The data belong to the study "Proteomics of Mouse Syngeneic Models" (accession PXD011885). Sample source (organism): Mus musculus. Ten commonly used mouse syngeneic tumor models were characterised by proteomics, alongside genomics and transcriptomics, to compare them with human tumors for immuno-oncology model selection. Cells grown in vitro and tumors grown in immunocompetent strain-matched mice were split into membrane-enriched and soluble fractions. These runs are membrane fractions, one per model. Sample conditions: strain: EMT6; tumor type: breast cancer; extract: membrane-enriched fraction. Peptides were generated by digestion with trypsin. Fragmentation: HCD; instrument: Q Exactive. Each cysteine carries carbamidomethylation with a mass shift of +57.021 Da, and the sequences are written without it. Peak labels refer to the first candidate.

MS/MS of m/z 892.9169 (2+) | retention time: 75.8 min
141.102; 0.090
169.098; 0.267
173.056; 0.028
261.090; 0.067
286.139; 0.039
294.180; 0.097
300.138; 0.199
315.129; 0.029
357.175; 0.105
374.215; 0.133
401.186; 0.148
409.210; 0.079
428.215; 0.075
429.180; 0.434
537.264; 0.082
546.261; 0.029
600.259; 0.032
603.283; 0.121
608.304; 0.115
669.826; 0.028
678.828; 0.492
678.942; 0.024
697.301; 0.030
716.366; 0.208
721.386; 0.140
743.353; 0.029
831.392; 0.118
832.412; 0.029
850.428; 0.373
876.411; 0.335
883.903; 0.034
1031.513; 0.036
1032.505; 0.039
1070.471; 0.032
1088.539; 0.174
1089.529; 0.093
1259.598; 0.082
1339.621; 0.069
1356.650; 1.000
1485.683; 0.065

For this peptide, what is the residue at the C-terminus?
Arginine, i.e. R.

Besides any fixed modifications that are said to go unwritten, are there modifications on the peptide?
Negative.

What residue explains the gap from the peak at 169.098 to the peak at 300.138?
Observed 131.040, residue mass 131.040, matched to methionine (M).

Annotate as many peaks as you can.
374.215 (y4); 546.261 (y6 +GD); 603.283 (y7 +G); 716.366 (y8 +L); 831.392 (y9 +D); 1031.513 (y11 +SL); 1088.539 (y12 +G); 1259.598 (y14 +GN); 1356.650 (y15 +P); 678.828 (y15++); 1485.683 (y16 +E); 743.353 (y16++); 169.098 (b2 +PA); 300.138 (b3 +M); 429.180 (b4 +E); 697.301 (b7 +PGN); 1339.621 (y15-NH3); 669.826 (y15-H2O++); 141.102 (a2); 401.186 (a4); 883.903 (p-H2O++); 173.056 (int. GD); 261.090 (int. ME); 286.139 (int. DLG); 315.129 (int. GDAA)

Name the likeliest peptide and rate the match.
PAMEPGNGSLDLGGDAAGR
P(correct): 0.99
Not ruled out: none found

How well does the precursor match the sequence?
Referenced to the computed m/z of 892.9152, the error is +1.9 ppm.

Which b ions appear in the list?
b2, b3, b4 and b7.

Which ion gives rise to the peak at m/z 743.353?
Assignment for m/z 743.353: y16++, i.e. the last 16 residues (EPGNGSLDLGGDAAGR), charge 2+.